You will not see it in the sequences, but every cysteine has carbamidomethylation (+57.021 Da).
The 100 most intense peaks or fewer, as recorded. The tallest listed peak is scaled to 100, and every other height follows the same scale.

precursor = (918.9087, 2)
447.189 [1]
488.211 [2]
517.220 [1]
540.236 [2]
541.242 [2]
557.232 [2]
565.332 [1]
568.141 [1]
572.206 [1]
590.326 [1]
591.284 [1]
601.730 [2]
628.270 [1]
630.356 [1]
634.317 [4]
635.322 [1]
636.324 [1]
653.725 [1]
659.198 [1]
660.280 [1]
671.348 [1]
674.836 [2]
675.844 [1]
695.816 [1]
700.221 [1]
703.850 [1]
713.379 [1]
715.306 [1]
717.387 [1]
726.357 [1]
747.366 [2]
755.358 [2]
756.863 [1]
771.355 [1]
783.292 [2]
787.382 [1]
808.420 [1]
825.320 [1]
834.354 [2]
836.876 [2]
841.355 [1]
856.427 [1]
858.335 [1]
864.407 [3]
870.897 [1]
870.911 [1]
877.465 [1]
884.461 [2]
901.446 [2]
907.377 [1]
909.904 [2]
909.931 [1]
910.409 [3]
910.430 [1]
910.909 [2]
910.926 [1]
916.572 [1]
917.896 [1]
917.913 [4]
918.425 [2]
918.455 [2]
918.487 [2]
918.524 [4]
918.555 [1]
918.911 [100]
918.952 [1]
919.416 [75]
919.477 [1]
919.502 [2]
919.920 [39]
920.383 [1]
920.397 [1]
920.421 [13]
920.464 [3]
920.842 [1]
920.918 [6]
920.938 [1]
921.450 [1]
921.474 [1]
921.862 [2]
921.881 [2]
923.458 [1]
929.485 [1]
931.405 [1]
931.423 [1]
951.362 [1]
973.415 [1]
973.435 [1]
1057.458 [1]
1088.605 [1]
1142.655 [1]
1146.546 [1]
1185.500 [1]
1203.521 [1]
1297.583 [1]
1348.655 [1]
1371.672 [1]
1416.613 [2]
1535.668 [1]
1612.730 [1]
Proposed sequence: HSLN[Deamidated]SSSASTTEPDFQK (0.25) / anything else (0.75)
Neutral mass: 1835.803 Da
Peak identities: {"634.317": "y5", "864.407": "y7 +TE", "1297.583": "y12", "1612.730": "y15 +LN[Deamidated]S", "540.236": "b5", "973.415": "b10", "1203.521": "b12 +TE", "1057.458": "b11-NH3", "1185.500": "b12-H2O", "909.904": "parent-H2O(2+)", "910.409": "parent-NH3(2+)", "918.911": "parent(2+)", "635.322": "y5 iso1", "636.324": "y5 iso2", "910.909": "parent-NH3(2+) iso1", "919.416": "parent(2+) iso1", "919.920": "parent(2+) iso2", "920.421": "parent(2+) iso3"}

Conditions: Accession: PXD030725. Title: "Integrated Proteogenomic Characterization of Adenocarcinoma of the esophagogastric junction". The material is from Homo sapiens. Sample conditions: material: esophagogastric junction tissue. The proteins had been digested by trypsin. The spectra were recorded on autoflex.